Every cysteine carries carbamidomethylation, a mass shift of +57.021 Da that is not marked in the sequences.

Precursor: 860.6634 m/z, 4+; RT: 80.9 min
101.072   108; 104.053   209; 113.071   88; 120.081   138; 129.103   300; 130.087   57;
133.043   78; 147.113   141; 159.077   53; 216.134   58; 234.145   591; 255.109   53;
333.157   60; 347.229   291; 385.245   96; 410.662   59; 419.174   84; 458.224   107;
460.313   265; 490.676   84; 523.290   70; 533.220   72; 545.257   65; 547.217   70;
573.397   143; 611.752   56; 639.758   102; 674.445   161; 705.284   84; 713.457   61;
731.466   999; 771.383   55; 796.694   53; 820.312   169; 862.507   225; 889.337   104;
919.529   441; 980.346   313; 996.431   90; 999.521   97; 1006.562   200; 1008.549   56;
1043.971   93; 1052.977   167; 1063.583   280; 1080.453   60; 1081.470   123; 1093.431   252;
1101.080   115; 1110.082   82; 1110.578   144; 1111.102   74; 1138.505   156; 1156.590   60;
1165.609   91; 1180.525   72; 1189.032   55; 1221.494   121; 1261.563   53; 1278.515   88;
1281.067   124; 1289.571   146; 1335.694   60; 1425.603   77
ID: KEAESCDCLQGFQLTHSLGGGTGSGMGTLLLSK 50% / KEAESCDCLQGFQLTHSLGGGTGSGMGTLLISK 50%
The I/L forms fit the peaks equally well.
Measured neutral mass: 3438.624 Da
Assigned peaks, assuming the first: 147.113 y1; 234.145 y2; 347.229 y3; 460.313 y4; 573.397 y5; 674.445 y6; 731.466 y7; 862.507 y8; 919.529 y9; 1006.562 y10; 1063.583 y11; 1335.694 y15; 1110.082 y23++; 458.224 b4; 545.257 b5; 705.284 b6; 820.312 b7; 410.662 b7++; 980.346 b8; 490.676 b8++; 1093.431 b9; 547.217 b9++; 1221.494 b10; 1278.515 b11; 639.758 b11++; 996.431 b17++; 1052.977 b18++; 1138.505 b21++; 1189.032 b22++; 1289.571 b25++; 129.103 y1-H2O; 130.087 y1-NH3; 216.134 y2-H2O; 713.457 y7-H2O; 523.290 y11-H2O++; 999.521 y21-NH3++; 1101.080 y23-H2O++; 1043.971 b18-H2O++; 1180.525 b22-NH3++; 1281.067 b25-NH3++; 159.077 internal GT; 333.157 internal QGF; 385.245 internal GTLL; 101.072 imm(Q); 104.053 imm(M); 120.081 imm(F); 133.043 imm(C(cam)); 1110.578 y23++ isotope

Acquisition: Sample: Homo sapiens. Digested with trypsin. Fragmentation used: HCD.